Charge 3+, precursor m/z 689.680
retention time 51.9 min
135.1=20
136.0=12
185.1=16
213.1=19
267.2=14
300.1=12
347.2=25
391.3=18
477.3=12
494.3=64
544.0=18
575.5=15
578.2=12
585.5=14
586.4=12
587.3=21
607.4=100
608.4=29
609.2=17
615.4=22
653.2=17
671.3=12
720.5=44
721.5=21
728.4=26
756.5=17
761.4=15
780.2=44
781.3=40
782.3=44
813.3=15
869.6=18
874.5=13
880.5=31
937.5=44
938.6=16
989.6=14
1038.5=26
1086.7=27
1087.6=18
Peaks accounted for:
mz,ion
347.2,y3
494.3,y4
607.4,y5
720.5,y6
880.5,y7
937.5,y8
1038.5,y9
213.1,b2
615.4,b5
728.4,b6
477.3,y4-NH3
575.5,y10-H2O(2+)
185.1,a2
587.3,a5
608.4,y5 iso1
721.5,y6 iso1
938.6,y8 iso1
Rank 1: IVEC(+57.02)LIGDETGC(+57.02)ILFTAR
Reliability: 99%
Also possible: none found
Modifications: carbamidomethylation on C4 and carbamidomethylation on C12
Elemental formula: C89H147N23O29S2
Matched intensity: 55%
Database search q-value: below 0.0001
Protein: Uncharacterized protein At4g28440 (At4g28440, O49453)
Position in protein: 69-86
Protein's organism: Arabidopsis thaliana
Measured neutral mass: 2066.018 Da
Order not fixed by the main ion series: I1-V2, E3-L5, G7-E9, T16-R18

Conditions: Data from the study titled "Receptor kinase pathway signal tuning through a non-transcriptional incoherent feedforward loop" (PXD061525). Taxonomy: Arabidopsis thaliana. Recorded for this sample: treatment: CLE45 peptide; material: roots; dose: 20 nM; time: 3 h treatment; extract: anti-GFP immunoprecipitate, gel lane 15-250 kDa. The peptides result from digestion with trypsin. Instrument for these spectra: Orbitrap Fusion. Fragment masses are of low resolution, good to about 0.5 m/z.